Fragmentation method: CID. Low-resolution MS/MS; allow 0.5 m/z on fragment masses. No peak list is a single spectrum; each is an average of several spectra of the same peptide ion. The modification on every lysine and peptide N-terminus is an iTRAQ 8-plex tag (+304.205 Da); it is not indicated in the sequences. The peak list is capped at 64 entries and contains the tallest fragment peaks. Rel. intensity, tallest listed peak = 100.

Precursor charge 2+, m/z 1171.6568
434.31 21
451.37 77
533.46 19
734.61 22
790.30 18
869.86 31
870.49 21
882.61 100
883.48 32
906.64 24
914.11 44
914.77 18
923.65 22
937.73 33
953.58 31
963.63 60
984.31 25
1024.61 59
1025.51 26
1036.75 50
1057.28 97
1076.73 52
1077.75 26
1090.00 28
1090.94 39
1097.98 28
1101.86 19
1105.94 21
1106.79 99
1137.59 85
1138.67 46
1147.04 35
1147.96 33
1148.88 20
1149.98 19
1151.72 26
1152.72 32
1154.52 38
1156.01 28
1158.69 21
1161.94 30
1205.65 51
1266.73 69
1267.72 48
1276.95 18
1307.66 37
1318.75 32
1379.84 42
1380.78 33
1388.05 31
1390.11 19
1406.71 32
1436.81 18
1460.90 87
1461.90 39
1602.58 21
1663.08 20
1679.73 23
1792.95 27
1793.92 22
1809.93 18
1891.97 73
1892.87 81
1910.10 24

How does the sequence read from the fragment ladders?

Precursor m/z 1171.6568 at 2+ works out to 2341.299 Da neutral mass.

y series | from C-terminus | start H2O + H+ (19.018):
y1 451.37: +432.35 = K(+304.21)
y? 906.64: +455.27 = a gap that this step does not resolve
y? 963.63: +56.99 = G
y? 1076.73: +113.10 = L/I
y? 1205.65: +128.92 = E
y? 1318.75: +113.10 = L/I
y? 1460.90: +142.15 = a mass that would fit A + A
y? 1663.08: +202.18 = maybe A + M, or C + V, or D + S, or T + T; order not shown
y? 1809.93: +146.85 = F
Gap between the last y ion and the whole peptide (MH+): 532.38 = maybe D + L/I, or E + V, or M + P, or N + N, after taking off the terminal +304.21; order not shown

Start at 1.007 (a proton) and follow the b series from the N-terminus:
b1 434.31: +433.30 = E with the terminal +304.21
b? 882.61: +448.30 = a gap that this step does not resolve
b? 953.58: +70.97 = A
b? 1024.61: +71.03 = A
b? 1137.59: +112.98 = L/I
b? 1266.73: +129.14 = E
b? 1379.84: +113.11 = L/I
b? 1436.81: +56.97 = G
b? 1792.95: +356.14 = a gap that this step does not resolve
b? 1891.97: +99.02 = V
Step from the final b ion to the whole peptide (MH+ - H2O): 432.33 = K(+304.21)

Joining the ladders at b 434.31 and y 1809.93: 99.07 = V

Result: EVF[gap 202.18]AALELG[gap 356.14]VK, incomplete where a mass is shown. Leu and Ile weigh the same, so both are written L.

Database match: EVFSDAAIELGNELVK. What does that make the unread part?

Gap 202.18 -> SD (202.059)
Gap 356.14 -> NEL (356.170)
Total: 2341.299 Da calculated, 2341.299 Da from the precursor.

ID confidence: 0.99
What each peak is: y1 = 451.37; y5 = 906.64; y6 = 963.63; y7 = 1076.73; y8 = 1205.65; y9 = 1318.75; y11 = 1460.90; y13 = 1663.08; y14 = 1809.93; b1 = 434.31; b5 = 882.61; b6 = 953.58; b7 = 1024.61; b8 = 1137.59; b9 = 1266.73; b10 = 1379.84; b11 = 1436.81; b14 = 1792.95; b15 = 1891.97; b2 or y2-NH3 = 533.46; b5 13C = 883.48; b7 13C = 1025.51; y7 13C = 1077.75; b8 13C = 1138.67; b9 13C = 1267.72; b10 13C = 1380.78; y11 13C = 1461.90; b14 13C = 1793.92; b15 13C = 1892.87